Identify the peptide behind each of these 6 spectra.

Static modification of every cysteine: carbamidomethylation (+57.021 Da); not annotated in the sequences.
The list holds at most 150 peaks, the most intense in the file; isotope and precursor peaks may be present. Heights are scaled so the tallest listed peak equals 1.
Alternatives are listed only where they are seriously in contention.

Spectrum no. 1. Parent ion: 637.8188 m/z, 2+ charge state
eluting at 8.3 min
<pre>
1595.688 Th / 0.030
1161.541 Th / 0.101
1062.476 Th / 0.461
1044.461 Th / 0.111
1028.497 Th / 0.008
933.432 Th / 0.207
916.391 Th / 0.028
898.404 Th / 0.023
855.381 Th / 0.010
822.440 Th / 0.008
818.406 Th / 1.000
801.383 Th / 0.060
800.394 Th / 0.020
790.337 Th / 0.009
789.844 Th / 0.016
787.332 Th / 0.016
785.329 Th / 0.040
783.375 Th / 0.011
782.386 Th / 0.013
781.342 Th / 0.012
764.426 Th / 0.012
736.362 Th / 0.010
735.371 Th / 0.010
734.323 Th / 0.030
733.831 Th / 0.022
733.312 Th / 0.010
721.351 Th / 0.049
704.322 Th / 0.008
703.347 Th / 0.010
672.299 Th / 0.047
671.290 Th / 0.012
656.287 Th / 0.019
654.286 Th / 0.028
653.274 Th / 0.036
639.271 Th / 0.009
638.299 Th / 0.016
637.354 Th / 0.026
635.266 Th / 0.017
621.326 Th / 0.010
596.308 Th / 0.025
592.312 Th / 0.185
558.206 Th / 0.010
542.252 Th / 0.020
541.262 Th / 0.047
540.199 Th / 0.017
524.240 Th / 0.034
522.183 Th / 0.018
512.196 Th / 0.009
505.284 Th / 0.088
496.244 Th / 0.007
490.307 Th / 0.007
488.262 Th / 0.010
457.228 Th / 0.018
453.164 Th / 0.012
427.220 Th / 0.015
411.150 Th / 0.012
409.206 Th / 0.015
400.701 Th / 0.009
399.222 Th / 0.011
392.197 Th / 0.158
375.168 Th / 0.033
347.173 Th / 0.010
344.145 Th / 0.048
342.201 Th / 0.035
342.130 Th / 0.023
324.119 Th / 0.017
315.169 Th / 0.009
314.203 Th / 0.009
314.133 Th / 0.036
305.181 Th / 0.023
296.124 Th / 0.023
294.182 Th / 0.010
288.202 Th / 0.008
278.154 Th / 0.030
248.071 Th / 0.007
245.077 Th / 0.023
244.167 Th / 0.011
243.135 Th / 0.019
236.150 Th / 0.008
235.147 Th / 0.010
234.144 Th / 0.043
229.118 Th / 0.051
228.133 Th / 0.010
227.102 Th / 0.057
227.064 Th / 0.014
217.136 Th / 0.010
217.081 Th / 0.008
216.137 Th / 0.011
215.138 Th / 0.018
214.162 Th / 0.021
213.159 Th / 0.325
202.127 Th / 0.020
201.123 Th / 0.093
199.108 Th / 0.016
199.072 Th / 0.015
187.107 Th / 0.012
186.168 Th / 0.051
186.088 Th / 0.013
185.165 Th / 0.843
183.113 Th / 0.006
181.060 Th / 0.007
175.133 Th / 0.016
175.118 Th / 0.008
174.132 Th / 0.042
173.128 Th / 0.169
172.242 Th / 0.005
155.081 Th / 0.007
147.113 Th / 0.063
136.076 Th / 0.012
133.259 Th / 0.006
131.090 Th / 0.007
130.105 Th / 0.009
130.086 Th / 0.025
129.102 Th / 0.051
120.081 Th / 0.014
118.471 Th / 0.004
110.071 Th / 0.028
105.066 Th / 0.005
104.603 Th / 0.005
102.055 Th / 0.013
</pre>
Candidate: IVEDPESLNMK
How sure: 99%
Monoisotopic mass: 1273.6224 Da | Backbone bonds with an ion: 10 of 10
Fragment ions: {"102.055": "imm. E", "129.102": "y1-H2O+", "130.086": "y1-NH3+", "130.105": "y1-H2O+ iso1", "131.090": "y1-NH3+ iso1", "147.113": "y1+", "173.128": "int SL-CO", "174.132": "int SL-CO iso1", "183.113": "int SL-H2O", "185.165": "a2+", "186.168": "a2+ iso1", "199.072": "int ES-H2O", "199.108": "int PE-CO", "201.123": "int SL", "202.127": "int SL iso1", "213.159": "b2+", "214.162": "b2+ iso1", "217.081": "int ES", "227.064": "int ED-H2O", "227.102": "int PE", "228.133": "int LN", "229.118": "int VE", "245.077": "int ED", "278.154": "y2+", "296.124": "int PES-H2O", "314.133": "int PES", "314.203": "a3+", "324.119": "int EDP-H2O", "342.130": "int EDP", "342.201": "b3+", "344.145": "int VED", "375.168": "y3-NH3+", "392.197": "y3+", "400.701": "y7-H2O++", "427.220": "int PESL", "457.228": "b4+", "505.284": "y4+", "541.262": "int PESLN", "592.312": "y5+", "672.299": "int PESLNM", "703.347": "y6-H2O+", "704.322": "y6-NH3+", "721.351": "y6+", "800.394": "y7-H2O+", "801.383": "y7-NH3+", "818.406": "y7+", "933.432": "y8+", "1044.461": "y9-H2O+", "1062.476": "y9+", "1161.541": "y10+"}

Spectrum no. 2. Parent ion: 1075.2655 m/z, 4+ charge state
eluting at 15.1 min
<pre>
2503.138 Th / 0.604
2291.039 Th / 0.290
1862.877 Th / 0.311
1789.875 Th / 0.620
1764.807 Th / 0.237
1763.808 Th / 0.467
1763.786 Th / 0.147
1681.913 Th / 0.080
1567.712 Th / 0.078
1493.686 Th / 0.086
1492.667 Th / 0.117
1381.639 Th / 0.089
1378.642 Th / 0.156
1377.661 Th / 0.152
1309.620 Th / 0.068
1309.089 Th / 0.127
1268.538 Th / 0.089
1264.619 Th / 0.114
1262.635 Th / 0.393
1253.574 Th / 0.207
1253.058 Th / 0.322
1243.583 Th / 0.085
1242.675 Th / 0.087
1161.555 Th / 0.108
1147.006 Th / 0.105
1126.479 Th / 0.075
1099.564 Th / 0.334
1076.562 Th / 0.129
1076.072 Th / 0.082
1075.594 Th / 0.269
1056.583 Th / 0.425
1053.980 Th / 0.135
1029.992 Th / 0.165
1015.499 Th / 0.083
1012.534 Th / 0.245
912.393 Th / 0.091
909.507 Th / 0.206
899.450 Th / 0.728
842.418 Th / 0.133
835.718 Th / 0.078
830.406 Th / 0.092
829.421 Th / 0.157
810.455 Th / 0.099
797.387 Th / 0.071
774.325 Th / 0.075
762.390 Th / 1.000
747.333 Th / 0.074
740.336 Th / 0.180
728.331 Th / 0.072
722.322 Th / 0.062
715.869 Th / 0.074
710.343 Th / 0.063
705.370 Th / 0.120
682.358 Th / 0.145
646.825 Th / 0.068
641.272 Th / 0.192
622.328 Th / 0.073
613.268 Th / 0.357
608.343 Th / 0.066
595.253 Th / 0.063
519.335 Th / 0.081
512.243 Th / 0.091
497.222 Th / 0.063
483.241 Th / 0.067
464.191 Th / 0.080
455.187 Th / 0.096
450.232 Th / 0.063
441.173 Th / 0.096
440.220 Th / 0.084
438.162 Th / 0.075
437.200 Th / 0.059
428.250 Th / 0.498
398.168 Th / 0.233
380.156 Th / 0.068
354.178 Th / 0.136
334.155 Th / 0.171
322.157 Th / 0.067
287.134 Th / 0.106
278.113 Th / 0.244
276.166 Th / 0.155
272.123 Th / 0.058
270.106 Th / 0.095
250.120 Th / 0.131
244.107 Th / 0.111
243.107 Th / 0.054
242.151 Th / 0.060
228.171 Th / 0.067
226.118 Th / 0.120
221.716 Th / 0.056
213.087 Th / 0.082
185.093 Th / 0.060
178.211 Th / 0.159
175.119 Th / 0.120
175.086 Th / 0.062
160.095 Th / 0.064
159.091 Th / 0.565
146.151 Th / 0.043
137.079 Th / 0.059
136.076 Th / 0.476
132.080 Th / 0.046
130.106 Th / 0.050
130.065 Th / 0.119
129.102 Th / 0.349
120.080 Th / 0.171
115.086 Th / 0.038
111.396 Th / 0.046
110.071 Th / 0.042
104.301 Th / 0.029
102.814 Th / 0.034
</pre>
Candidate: VKPQQGTAVFWYNYLPDGQGWVGDVDDYSLHGGCLVTR
How sure: 99%
Monoisotopic mass: 4297.0327 Da | Backbone bonds with an ion: 19 of 37
Fragment ions: {"110.071": "imm. H", "120.080": "imm. F", "136.076": "imm. Y", "137.079": "imm. Y iso1", "159.091": "imm. W", "160.095": "imm. W iso1", "175.119": "y1+", "185.093": "int PD-CO", "213.087": "int PD", "226.118": "int PQ", "228.171": "b2+", "243.107": "int GQG", "244.107": "int GW", "250.120": "int YN-CO", "270.106": "int PDG", "272.123": "int VGD", "276.166": "y2+", "278.113": "int YN", "287.134": "int QGT", "334.155": "int FW", "354.178": "int PQQ", "398.168": "int PDGQ", "441.173": "int YNY", "450.232": "y8++", "455.187": "int PDGQG", "464.191": "int WYN", "497.222": "int FWY", "512.243": "int PQQGT", "705.370": "y6+", "762.390": "y7+", "810.455": "b8+", "899.450": "y8+", "909.507": "b9+", "1012.534": "y9+", "1056.583": "b10+", "1099.564": "y10+", "1242.675": "b11+", "1262.635": "y11+", "1377.661": "y12+", "1381.639": "y25-NH3++", "1492.667": "y13+", "1763.808": "y16+", "1764.807": "y16+ iso1", "1862.877": "y17+", "2291.039": "y21+", "2503.138": "y23+"}

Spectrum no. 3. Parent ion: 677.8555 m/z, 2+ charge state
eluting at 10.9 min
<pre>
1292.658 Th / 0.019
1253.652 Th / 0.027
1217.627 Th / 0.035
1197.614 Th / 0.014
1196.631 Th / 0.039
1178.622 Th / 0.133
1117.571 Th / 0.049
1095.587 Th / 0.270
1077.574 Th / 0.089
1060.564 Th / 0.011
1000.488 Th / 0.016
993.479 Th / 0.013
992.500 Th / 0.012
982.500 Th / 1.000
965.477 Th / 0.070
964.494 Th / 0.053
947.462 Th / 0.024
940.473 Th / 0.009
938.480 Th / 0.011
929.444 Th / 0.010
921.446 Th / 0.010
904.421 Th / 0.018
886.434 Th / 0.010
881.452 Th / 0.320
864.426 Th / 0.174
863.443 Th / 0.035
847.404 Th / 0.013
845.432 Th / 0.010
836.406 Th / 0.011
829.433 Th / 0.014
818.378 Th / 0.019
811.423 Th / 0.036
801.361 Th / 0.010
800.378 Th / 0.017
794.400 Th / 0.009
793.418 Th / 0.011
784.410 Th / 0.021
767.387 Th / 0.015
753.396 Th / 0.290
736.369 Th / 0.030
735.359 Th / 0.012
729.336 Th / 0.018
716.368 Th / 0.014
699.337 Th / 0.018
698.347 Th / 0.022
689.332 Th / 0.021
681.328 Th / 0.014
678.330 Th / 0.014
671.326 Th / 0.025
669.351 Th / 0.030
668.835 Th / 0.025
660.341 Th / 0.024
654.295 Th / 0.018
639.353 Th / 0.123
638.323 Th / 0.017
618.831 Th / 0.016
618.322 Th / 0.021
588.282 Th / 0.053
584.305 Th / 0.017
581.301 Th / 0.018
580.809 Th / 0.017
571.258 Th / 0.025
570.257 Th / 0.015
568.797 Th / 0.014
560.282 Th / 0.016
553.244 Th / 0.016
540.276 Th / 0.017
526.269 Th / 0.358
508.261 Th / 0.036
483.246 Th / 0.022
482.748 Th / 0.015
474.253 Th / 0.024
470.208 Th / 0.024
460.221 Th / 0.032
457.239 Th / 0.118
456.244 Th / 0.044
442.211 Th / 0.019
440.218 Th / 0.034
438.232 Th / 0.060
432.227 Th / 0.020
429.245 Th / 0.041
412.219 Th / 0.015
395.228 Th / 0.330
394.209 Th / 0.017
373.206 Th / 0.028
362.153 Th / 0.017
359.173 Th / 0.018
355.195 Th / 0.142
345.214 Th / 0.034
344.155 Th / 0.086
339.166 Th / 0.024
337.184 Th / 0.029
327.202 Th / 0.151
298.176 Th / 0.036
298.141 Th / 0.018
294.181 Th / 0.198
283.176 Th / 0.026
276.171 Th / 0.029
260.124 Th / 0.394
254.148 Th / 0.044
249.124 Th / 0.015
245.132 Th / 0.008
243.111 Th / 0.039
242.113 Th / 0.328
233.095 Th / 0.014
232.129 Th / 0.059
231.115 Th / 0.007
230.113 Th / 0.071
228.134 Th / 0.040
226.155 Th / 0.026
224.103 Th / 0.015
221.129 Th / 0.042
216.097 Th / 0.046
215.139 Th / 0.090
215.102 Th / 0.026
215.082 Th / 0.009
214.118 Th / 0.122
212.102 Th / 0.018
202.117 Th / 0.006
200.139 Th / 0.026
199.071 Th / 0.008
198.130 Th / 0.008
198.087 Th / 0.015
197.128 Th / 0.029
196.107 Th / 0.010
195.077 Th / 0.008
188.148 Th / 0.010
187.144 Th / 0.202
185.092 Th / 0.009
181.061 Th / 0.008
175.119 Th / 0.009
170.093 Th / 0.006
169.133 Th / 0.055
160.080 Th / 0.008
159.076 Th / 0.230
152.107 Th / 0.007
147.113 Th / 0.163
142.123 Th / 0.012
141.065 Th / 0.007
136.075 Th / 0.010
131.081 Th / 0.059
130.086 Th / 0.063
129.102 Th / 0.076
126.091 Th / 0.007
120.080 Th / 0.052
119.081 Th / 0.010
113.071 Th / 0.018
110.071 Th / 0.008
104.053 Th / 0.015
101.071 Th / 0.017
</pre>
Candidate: TGTLTQNIMTFK
How sure: 99%
Monoisotopic mass: 1353.6962 Da | Backbone bonds with an ion: 11 of 11
Fragment ions: {"101.071": "imm. Q", "104.053": "imm. M", "120.080": "imm. F", "129.102": "y1-H2O+", "130.086": "y1-NH3+", "131.081": "a2+", "141.065": "b2-H2O+", "147.113": "y1+", "159.076": "b2+", "160.080": "b2+ iso1", "187.144": "int TL-CO", "188.148": "int TL-CO iso1", "197.128": "int TL-H2O", "198.130": "int TL-H2O iso1", "200.139": "int NI-CO", "202.117": "int TQ-CO", "212.102": "int TQ-H2O", "215.139": "int TL", "221.129": "int TF-CO", "228.134": "int NI", "230.113": "int TQ", "231.115": "int TQ iso1", "232.129": "a3+", "233.095": "int MT", "242.113": "b3-H2O+", "245.132": "int IM", "249.124": "int TF", "260.124": "b3+", "276.171": "y2-H2O+", "294.181": "y2+", "344.155": "int TQN", "345.214": "a4+", "355.195": "b4-H2O+", "359.173": "int NIM", "373.206": "b4+", "395.228": "y3+", "432.227": "y7-H2O++", "456.244": "b5-H2O+", "457.239": "int LTQN", "460.221": "int NIMT", "474.253": "b5+", "482.748": "y8-H2O++", "508.261": "y4-H2O+", "526.269": "y4+", "584.305": "b6-H2O+", "618.322": "y11-H2O++", "639.353": "y5+", "698.347": "b7-H2O+", "736.369": "y6-NH3+", "753.396": "y6+", "811.423": "b8-H2O+", "829.433": "b8+", "863.443": "y7-H2O+", "864.426": "y7-NH3+", "881.452": "y7+", "964.494": "y8-H2O+", "965.477": "y8-NH3+", "982.500": "y8+", "1077.574": "y9-H2O+", "1095.587": "y9+", "1178.622": "y10-H2O+", "1196.631": "y10+", "1253.652": "y11+"}

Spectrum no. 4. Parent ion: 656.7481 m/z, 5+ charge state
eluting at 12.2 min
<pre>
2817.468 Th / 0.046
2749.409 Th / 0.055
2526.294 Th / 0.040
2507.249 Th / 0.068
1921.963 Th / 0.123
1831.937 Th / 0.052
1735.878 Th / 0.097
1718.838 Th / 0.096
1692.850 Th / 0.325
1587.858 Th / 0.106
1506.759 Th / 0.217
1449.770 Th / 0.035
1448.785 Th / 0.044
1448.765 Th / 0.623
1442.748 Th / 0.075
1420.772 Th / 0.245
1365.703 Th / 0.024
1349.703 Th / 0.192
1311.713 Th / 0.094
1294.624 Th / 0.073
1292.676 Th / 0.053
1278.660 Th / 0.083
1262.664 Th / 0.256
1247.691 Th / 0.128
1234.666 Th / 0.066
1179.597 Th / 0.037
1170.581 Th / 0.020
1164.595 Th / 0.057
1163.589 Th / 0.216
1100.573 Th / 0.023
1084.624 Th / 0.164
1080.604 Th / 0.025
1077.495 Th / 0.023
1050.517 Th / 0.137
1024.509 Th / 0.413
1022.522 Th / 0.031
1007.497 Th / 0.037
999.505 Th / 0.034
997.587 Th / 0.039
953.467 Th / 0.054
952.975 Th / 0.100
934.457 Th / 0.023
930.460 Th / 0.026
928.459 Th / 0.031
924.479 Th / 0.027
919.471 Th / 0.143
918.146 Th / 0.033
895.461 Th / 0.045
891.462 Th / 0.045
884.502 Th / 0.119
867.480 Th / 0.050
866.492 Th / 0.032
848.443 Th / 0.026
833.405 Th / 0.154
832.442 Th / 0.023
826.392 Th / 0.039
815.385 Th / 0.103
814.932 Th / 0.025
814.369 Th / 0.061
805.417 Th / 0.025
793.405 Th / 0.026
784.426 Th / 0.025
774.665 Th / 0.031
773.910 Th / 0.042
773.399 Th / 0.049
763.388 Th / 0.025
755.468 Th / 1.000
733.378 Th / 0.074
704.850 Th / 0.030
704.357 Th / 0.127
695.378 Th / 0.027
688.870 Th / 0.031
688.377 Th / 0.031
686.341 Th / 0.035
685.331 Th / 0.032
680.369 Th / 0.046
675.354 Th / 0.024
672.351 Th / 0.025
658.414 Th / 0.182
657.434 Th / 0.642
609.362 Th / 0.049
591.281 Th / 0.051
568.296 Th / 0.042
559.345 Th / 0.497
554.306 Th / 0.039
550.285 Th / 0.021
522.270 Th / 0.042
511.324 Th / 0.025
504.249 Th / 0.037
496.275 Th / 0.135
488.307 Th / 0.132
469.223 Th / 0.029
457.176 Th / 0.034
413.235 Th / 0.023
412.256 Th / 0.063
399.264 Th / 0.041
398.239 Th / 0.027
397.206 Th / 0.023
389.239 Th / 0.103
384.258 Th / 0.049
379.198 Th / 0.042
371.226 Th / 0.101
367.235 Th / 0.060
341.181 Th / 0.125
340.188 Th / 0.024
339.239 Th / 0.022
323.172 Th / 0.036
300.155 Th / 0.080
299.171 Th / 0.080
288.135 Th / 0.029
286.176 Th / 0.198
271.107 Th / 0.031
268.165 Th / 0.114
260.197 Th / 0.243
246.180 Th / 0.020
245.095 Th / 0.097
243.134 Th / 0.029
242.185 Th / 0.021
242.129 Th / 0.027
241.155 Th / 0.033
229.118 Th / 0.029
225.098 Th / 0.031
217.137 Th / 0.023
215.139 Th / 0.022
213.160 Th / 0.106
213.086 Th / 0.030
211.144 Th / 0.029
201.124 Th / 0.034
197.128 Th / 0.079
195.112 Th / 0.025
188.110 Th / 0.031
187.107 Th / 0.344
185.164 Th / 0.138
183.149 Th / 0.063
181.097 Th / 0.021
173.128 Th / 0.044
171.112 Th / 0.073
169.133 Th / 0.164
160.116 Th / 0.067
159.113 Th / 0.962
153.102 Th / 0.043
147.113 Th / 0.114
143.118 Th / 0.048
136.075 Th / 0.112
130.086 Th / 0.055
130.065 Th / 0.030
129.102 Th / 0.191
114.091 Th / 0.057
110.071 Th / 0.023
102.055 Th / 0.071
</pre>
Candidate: SVVLMSHLGRPDGVPM[+15.9949]PDKYSLEPVAVELK
How sure: 99%
Monoisotopic mass: 3278.7043 Da | Backbone bonds with an ion: 25 of 29
Fragment ions: {"102.055": "imm. E", "110.071": "imm. H", "129.102": "y1-H2O+", "130.086": "y1-NH3+", "136.075": "imm. Y", "143.118": "int LG-CO", "147.113": "y1+", "159.113": "a2+", "160.116": "a2+ iso1", "169.133": "int VP-CO", "171.112": "int LG", "173.128": "int SL-CO", "185.164": "int VL-CO", "187.107": "b2+", "188.110": "b2+ iso1", "197.128": "int VP", "201.124": "int SL", "213.086": "int PD", "213.160": "int VL", "215.139": "int LE-CO", "225.098": "int SH", "229.118": "int VE", "242.185": "y2-H2O+", "243.134": "int LE", "245.095": "int PM[+15.9949]", "260.197": "y2+", "268.165": "b3-H2O+", "286.176": "b3+", "300.155": "int AVE", "340.188": "int LEP", "341.181": "int PDK", "367.235": "int PVAV", "371.226": "y3-H2O+", "379.198": "int KYS", "389.239": "y3+", "397.206": "int EPVA", "399.264": "b4+", "457.176": "int PM[+15.9949]PD", "469.223": "int LMSH", "488.307": "y4+", "496.275": "int PVAVE", "559.345": "y5+", "591.281": "int PDKYS", "609.362": "int PVAVEL", "658.414": "y6+", "675.354": "b13++", "704.357": "int PDKYSL", "755.468": "y7+", "773.399": "b15++", "866.492": "y8-H2O+", "867.480": "b8+", "884.502": "y8+", "895.461": "b17++", "924.479": "b9+", "952.975": "b18++", "997.587": "y9+", "1007.497": "b28+++", "1080.604": "b10+", "1084.624": "y10+", "1100.573": "y20++", "1247.691": "y11+", "1292.676": "b12+", "1349.703": "b13+", "1420.772": "a14+", "1448.765": "b14+", "1449.770": "b14+ iso1", "1587.858": "y14+", "1692.850": "b16+", "1831.937": "y16+", "2507.249": "b23-H2O+", "2526.294": "y23+", "2817.468": "y26-CH4SO+"}

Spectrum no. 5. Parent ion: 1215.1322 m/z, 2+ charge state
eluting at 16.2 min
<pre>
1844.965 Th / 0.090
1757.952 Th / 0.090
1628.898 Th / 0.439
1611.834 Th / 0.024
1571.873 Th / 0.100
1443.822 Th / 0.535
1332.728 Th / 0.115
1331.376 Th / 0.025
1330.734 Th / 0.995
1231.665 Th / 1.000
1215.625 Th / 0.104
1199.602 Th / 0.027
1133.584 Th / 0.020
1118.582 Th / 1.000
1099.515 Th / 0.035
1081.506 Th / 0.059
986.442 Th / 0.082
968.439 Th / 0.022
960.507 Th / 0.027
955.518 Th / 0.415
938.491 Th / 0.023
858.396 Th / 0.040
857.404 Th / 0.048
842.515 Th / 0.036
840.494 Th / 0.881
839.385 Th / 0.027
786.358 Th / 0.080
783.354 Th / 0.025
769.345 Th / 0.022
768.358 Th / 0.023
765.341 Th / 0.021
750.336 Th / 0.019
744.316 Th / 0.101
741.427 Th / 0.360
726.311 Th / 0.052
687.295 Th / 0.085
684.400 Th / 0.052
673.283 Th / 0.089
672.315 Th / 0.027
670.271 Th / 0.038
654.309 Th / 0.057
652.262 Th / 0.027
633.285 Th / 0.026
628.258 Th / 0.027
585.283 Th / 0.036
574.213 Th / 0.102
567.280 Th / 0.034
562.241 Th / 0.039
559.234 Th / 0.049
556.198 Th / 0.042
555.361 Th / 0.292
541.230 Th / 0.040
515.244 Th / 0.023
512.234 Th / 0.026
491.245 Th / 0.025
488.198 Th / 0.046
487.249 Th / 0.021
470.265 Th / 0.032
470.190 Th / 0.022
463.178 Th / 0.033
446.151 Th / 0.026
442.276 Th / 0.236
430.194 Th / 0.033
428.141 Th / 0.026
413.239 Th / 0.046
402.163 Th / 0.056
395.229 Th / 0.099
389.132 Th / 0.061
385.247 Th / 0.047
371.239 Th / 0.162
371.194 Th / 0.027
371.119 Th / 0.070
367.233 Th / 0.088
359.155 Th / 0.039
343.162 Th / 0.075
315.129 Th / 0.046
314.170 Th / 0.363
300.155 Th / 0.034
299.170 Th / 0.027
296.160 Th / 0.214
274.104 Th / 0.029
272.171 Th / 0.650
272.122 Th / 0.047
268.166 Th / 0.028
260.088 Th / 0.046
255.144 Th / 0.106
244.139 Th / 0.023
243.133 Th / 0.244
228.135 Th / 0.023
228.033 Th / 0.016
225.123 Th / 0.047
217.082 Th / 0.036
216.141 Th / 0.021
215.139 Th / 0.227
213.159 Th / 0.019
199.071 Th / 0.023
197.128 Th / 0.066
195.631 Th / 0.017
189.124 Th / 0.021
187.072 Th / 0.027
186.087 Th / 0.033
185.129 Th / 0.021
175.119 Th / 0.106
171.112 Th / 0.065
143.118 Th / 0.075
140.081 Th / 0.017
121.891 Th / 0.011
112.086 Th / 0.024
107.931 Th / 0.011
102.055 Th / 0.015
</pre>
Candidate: EIAVGDSEGQIVIYDVGEIAVPR
How sure: 99%
Monoisotopic mass: 2428.2486 Da | Backbone bonds with an ion: 21 of 22
Fragment ions: {"102.055": "a1+", "112.086": "imm. R-NH3", "143.118": "int AV-CO", "171.112": "int AV", "175.119": "y1+", "185.129": "int IA", "186.087": "int GQ", "187.072": "int EG", "197.128": "int VP", "199.071": "int SE-H2O", "213.159": "int IV", "215.139": "a2+", "216.141": "a2+ iso1", "217.082": "int SE", "225.123": "b2-H2O+", "228.135": "int AVG", "243.133": "b2+", "244.139": "b2+ iso1", "255.144": "y2-NH3+", "260.088": "int GDS", "268.166": "int AVP", "272.122": "int VGD", "272.171": "y2+", "274.104": "int SEG", "296.160": "b3-H2O+", "299.170": "int GQI", "300.155": "int GEI", "314.170": "b3+", "315.129": "int EGQ", "343.162": "int AVGD", "359.155": "int VGDS", "371.194": "int GEIA", "371.239": "y3+", "389.132": "int GDSE", "395.229": "b4-H2O+", "402.163": "int SEGQ", "413.239": "b4+", "442.276": "y4+", "470.265": "b5+", "491.245": "int VIYD", "555.361": "y5+", "567.280": "b6-H2O+", "585.283": "b6+", "654.309": "b7-H2O+", "672.315": "b7+", "684.400": "y6+", "741.427": "y7+", "783.354": "b8-H2O+", "840.494": "y8+", "938.491": "y9-NH3+", "955.518": "y9+", "968.439": "b10-H2O+", "986.442": "b10+", "1081.506": "b11-H2O+", "1099.515": "b11+", "1118.582": "y10+", "1231.665": "y11+", "1330.734": "y12+", "1443.822": "y13+", "1571.873": "y14+", "1628.898": "y15+", "1757.952": "y16+", "1844.965": "y17+"}

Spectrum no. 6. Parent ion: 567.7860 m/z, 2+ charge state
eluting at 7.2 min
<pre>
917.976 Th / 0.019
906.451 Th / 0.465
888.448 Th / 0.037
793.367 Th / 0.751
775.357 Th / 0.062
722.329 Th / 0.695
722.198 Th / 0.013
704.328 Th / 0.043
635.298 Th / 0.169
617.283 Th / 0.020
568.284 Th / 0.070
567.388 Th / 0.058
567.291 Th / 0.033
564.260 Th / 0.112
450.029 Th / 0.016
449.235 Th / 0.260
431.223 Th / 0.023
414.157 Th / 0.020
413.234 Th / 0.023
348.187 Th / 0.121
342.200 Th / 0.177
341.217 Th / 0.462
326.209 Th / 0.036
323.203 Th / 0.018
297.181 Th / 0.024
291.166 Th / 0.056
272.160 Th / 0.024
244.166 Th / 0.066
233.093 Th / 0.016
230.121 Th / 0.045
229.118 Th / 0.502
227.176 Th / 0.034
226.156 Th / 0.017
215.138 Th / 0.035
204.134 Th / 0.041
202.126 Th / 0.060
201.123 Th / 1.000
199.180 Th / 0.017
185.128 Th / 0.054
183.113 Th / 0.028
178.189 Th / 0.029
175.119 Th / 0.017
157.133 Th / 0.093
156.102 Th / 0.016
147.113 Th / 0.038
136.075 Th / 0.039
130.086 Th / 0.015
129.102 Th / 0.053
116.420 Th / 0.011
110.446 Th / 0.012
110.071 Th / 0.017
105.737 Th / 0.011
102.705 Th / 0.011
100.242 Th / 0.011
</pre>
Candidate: DILASADTGSGK
How sure: 99%
Monoisotopic mass: 1133.5564 Da | Backbone bonds with an ion: 10 of 11
Fragment ions: {"129.102": "y1-H2O+", "130.086": "y1-NH3+", "147.113": "y1+", "157.133": "int LA-CO", "185.128": "int LA", "199.180": "int IL-CO", "201.123": "a2+", "202.126": "a2+ iso1", "204.134": "y2+", "227.176": "int IL", "229.118": "b2+", "230.121": "b2+ iso1", "272.160": "int LAS", "291.166": "y3+", "342.200": "b3+", "348.187": "y4+", "413.234": "b4+", "431.223": "y5-H2O+", "449.235": "y5+", "564.260": "y6+", "617.283": "y7-H2O+", "635.298": "y7+", "722.329": "y8+", "775.357": "y9-H2O+", "793.367": "y9+", "888.448": "y10-H2O+", "906.451": "y10+"}

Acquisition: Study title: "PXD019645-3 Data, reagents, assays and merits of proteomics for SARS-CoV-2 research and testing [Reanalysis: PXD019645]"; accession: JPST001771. enzyme=trypsin. Instrument = Orbitrap Fusion Lumos.